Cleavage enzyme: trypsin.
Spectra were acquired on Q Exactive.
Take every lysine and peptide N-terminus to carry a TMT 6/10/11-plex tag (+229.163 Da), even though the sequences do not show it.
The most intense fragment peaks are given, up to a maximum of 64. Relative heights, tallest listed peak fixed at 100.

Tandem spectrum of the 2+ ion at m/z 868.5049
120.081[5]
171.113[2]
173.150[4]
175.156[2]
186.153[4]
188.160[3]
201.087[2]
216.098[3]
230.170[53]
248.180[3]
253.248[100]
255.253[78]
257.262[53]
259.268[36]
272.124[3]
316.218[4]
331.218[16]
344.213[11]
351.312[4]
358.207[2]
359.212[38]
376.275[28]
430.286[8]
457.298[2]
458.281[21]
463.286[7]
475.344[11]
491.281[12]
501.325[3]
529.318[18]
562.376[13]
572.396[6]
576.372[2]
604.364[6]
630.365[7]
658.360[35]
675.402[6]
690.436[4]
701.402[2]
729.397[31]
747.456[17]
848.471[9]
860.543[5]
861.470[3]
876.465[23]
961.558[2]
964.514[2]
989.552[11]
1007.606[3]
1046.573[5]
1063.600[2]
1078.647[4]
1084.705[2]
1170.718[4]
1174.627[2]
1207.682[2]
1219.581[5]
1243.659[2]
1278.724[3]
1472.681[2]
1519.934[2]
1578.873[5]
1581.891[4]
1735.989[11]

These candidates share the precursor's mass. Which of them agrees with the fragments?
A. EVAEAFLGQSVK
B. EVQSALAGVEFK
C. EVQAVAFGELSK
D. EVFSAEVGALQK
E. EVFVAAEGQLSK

A = EVAEAFLGQSVK.

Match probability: 99%
Annotated peaks: 120.08: F immonium | 171.11: internal-VA | 201.09: internal-AE | 216.10: internal-QS | 230.17: intact tag | 272.12: internal-AEA | 331.22: a1 | 359.21: b1 | 376.28: y1 | 430.29: a2 | 458.28: b2 | 475.34: y2 | 501.33: a3 | 529.32: b3 | 562.38: y3 | 630.37: a4 | 658.36: b4 | 690.44: y4 | 701.40: a5 | 729.40: b5 | 747.46: y5 | 848.47: a6 | 860.54: y6 | 876.47: b6 | 961.56: a7 | 989.55: b7 | 1007.61: y7 | 1046.57: b8 | 1078.65: y8 | 1174.63: b9 | 1207.68: y9 | 1243.66: b10-H2O | 1278.72: y10 | 1735.99: precursor
Probable co-eluting peptide: NFLAGEEDNVISQVQRPVK, charge 3, m/z 867.83; its peaks: 491.28: b2 | 572.40: y3 | 604.36: b3 | 675.40: b4 | 861.47: b6 | 1170.72: y8 | 1219.58: b9